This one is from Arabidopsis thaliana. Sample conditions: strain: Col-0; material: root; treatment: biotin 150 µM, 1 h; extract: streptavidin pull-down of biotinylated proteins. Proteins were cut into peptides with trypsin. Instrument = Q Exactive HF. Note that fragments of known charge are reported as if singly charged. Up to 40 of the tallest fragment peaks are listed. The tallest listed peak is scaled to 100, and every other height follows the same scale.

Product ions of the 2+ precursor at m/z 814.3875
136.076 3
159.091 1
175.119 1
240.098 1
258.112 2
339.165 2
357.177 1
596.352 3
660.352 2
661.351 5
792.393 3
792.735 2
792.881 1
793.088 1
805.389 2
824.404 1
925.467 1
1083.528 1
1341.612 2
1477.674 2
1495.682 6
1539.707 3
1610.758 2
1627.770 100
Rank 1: AYNETFTLTFVSGR, carrying a sodium ion in place of a proton (+21.982 Da) at an undetermined site
Confidence: 0.25
Alternatives: another sequence or form, probability 0.75
Observed mass: 1626.760 Da
Fragment annotation:
y1+	175.12
y13-NH3+	1539.71
precursor-H2O++	805.39
precursor+	1627.77
imm Y	136.08